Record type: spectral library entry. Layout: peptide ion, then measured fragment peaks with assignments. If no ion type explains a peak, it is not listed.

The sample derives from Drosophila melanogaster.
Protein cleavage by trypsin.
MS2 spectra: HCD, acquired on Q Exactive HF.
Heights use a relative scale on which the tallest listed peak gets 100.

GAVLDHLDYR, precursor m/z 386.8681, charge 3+
86.10 100 immonium L/I
101.07 24 a2
110.07 21 immonium H
129.07 9 b2
175.12 14 y1
338.18 36 y2
352.18 11 y5^2
366.18 9 int. LDH
466.24 8 y7^2
566.30 14 y4
703.36 8 y5
818.38 14 y6
Match confidence: secure

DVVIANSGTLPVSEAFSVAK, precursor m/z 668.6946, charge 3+
147.11 5 y1
169.13 18 int. PV-CO
185.17 7 int. VI-CO
187.11 48 a2
197.13 10 int. PV
202.08 3 int. NS
213.16 6 int. VI
215.10 43 b2
215.14 3 int. TL
217.08 3 int. SE
218.15 6 y2
284.16 4 int. PVS
299.17 3 int. IAN
314.17 37 b3
317.22 4 y3
404.25 8 y4
427.26 11 b4
484.24 4 int. PVSEA
498.29 7 b5
517.78 19 y10^2
551.32 11 y5
622.36 13 y6
631.31 6 int. PVSEAF
699.37 3 b7
751.40 10 y7
820.43 4 y8-H2O
838.43 64 y8
857.44 5 b9
937.50 20 y9
1016.55 4 y10-H2O
1017.53 3 y10-NH3
1034.55 100 y10
1147.64 8 y11
1248.69 4 y12
1305.72 5 y13
1392.74 3 y14
Match confidence: secure

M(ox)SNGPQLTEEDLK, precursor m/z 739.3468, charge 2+
129.10 14 y1-H2O
130.09 22 y1-NH3
235.08 61 b2
260.20 38 y2
349.12 29 b3
406.15 16 b4
536.78 24 y9^2
614.23 19 b6-NH3
633.31 42 y5
734.36 100 y6
847.44 65 y7
1072.55 88 y9
1129.58 99 y10
1226.60 20 y11-NH3
1243.60 26 y11
Match confidence: secure